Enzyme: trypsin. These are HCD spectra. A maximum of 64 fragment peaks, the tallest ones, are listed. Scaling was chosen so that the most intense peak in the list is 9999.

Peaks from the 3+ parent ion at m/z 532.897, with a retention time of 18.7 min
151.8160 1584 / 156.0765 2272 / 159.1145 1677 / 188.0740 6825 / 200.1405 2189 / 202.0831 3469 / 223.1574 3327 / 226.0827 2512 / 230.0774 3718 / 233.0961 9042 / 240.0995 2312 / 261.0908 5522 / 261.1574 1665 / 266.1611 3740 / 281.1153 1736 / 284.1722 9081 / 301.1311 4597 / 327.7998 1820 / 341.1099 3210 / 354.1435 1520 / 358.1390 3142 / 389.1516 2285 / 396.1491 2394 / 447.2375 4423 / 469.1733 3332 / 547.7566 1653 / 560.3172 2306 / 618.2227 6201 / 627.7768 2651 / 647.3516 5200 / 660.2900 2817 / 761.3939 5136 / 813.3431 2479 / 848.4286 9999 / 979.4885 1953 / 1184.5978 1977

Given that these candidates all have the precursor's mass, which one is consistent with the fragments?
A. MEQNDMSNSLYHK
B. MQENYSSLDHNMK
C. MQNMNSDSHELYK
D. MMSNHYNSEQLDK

A - MEQNDMSNSLYHK.

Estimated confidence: 99%
Peak identities: int(SN) = 202.0831; int(ND) = 230.0774; a2 = 233.0961; b2 = 261.0908; y2-H2O = 266.1611; y2 = 284.1722; int(YH) = 301.1311; int(QND) = 358.1390; b3 = 389.1516; y3 = 447.2375; y9++ = 547.7566; y4 = 560.3172; b5 = 618.2227; y5 = 647.3516; y11-NH3++ = 660.2900; y6 = 761.3939; y7 = 848.4286